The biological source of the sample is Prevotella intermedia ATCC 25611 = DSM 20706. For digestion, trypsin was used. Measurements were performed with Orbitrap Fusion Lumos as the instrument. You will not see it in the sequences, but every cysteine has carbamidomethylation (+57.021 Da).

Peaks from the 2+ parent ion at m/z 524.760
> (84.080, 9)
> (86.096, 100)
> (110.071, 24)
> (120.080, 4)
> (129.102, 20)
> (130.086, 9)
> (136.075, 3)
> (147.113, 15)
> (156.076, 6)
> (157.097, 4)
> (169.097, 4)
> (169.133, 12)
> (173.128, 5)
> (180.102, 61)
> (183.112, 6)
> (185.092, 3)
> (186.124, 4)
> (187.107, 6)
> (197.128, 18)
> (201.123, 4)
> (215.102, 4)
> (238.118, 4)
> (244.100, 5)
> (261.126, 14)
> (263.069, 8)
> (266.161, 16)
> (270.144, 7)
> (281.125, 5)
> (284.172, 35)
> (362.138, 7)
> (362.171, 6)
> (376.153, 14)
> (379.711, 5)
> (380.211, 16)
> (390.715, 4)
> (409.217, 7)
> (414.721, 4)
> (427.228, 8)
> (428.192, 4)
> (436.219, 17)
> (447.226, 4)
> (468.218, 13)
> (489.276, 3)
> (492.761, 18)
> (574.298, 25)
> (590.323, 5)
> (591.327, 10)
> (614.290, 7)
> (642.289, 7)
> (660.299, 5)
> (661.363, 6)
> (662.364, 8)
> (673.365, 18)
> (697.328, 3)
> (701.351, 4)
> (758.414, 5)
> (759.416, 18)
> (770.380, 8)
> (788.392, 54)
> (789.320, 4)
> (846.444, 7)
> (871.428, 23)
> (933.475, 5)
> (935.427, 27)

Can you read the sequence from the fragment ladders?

Precursor at m/z 524.760 and 2+, hence neutral mass 1047.505 Da.

y ladder, read from the C-terminal end, beginning with water plus a proton (19.018):
y1 147.113: +128.095 = K
y2 284.172: +137.059 = H
y3 427.228: +143.056 = E(+14.02)
y4 574.298: +147.070 = F
y5 673.365: +99.067 = V
y6 788.392: +115.027 = D
y7 935.427: +147.035 = M(+15.99)
From the end of the y ladder to the whole peptide (MH+): 113.09 = L/I

b series, N-terminal residue first, counted from a proton (1.007):
b2 261.126: +260.119 = perhaps L/I + M(+15.99), or P + Y (order unknown)
b3 376.153: +115.027 = D

Peptide: IM[Oxidation]DVFE[Methyl]HK | calculated mass: 1047.506 Da. The mass differences alone cannot distinguish L from I.

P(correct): 0.90
Identified fragments:
86.096	imm. L/I
788.392	y6+
284.172	y2+
935.427	y7+
574.298	y4+
110.071	imm. H
871.428	y7-CH4SO+
129.102	y1-H2O+
673.365	y5+
197.128	b2-CH4SO+
492.761	prec-CH4SO++
436.219	y7-CH4SO++
266.161	y2-H2O+
147.113	y1+
261.126	b2+
376.153	b3+
468.218	y7++
84.080	imm. K-NH3
130.086	y1-NH3+
427.228	y3+
263.069	internal-M[Oxidation]D
770.380	y6-H2O+
362.138	internal-M[Oxidation]DV
409.217	y3-H2O+
187.107	internal-DV-CO
362.171	internal-DVF
281.125	internal-E[Methyl]H
701.351	b6-CH4SO+
120.080	imm. F
215.102	internal-DV
428.192	internal-FE[Methyl]H